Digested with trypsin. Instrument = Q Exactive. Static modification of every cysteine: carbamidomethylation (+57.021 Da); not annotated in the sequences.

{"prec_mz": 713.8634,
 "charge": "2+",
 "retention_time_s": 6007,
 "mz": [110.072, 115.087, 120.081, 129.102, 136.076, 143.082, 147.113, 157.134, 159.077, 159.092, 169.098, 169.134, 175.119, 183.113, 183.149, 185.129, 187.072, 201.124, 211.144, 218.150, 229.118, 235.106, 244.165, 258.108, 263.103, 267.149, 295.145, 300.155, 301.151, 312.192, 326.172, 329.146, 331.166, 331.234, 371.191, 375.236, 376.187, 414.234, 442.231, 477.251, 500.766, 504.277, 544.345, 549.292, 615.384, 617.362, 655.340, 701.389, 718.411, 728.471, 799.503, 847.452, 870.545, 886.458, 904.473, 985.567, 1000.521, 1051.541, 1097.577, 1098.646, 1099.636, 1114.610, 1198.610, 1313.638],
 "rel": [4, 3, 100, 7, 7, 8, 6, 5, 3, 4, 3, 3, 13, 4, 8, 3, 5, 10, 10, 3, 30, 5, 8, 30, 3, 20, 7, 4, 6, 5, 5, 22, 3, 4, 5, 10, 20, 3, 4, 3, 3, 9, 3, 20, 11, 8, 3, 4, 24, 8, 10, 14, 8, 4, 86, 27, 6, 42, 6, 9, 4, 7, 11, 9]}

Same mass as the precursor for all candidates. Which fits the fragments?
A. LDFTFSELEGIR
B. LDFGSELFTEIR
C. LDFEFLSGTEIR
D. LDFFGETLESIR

The peptide is LDFFGETLESIR (D).

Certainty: almost certain
Assigned peaks:
- 120.081: imm(F)
- 159.077: int GE-CO
- 175.119: y1
- 187.072: int GE
- 201.124: a2
- 229.118: b2
- 235.106: int DF-CO
- 263.103: int DF
- 267.149: int FF-CO
- 295.145: int FF
- 375.236: y3
- 376.187: b3
- 504.277: y4
- 617.362: y5
- 701.389: y6-NH3
- 718.411: y6
- 847.452: y7
- 886.458: y8-H2O
- 904.473: y8
- 1051.541: y9
- 1198.610: y10
- 1313.638: y11
Likely co-fragmented peptide: AADAIDAAIANVLAK, 2+, precursor 713.90. Ions: b2 143.082, y1 147.113, y2 218.150, b3 258.108, b4 329.146, y3 331.234, b5 442.231, y5 544.345, y6 615.384, y7 728.471, y8 799.503, y9 870.545, y10 985.567, y11 1098.646